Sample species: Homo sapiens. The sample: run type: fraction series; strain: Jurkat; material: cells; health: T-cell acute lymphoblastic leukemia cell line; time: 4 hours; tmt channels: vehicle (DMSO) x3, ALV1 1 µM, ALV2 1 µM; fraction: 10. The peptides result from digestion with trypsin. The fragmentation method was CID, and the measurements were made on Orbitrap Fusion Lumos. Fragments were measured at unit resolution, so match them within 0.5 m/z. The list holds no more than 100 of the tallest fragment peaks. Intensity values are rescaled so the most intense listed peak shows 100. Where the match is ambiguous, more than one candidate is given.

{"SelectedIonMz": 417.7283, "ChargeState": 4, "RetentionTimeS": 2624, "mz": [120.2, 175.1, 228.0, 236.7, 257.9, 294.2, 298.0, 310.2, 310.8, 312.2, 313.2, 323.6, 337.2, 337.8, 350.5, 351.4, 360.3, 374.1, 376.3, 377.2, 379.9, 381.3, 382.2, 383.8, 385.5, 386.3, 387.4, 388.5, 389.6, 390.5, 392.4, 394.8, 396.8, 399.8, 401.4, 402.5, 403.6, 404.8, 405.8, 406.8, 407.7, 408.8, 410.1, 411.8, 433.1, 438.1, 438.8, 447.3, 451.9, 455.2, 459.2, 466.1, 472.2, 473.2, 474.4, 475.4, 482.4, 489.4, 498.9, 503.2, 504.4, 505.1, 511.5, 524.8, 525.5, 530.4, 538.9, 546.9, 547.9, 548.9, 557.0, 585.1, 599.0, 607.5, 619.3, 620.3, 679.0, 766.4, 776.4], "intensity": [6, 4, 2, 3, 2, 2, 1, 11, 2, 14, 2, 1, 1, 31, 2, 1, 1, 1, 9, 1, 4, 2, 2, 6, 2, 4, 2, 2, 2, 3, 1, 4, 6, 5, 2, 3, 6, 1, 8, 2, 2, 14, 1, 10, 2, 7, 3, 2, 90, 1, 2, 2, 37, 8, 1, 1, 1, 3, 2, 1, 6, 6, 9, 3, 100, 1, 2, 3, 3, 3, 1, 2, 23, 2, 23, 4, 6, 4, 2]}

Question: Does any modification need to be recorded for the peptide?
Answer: Yes, this peptide carries a TMT 6/10/11-plex tag on the N-terminus, a TMT 6/10/11-plex tag on K2 and carbamidomethylation on C7.

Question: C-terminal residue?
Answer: That is arginine (R).

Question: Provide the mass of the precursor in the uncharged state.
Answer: Applying (m/z − 1.00728) × 4 yields 1666.884 Da.

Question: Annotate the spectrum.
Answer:
- 175.1: y1
- 312.2: y2
- 472.2: y3
- 236.7: y3 2+
- 619.3: y4
- 310.2: y4 2+
- 766.4: y5
- 383.8: y5 2+
- 337.8: b2 2+
- 386.3: b3 2+
- 451.9: b4 2+
- 525.5: b5 2+
- 599.0: b6 2+
- 679.0: b7 2+
- 120.2: imm. F
- 473.2: y3 isotope
- 620.3: y4 isotope

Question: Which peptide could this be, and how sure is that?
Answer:
- (+229.16)-SK(+229.16)PMFFC(+57.02)HR - 99%

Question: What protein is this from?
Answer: AN1-type zinc finger protein 1 (ZFAND1, Q8TCF1), residues 178 to 186.

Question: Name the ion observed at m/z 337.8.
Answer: The m/z 337.8 peak is b2 2+, meaning the first 2 residues (SK), charge 2+.

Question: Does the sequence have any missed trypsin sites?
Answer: Zero missed sites.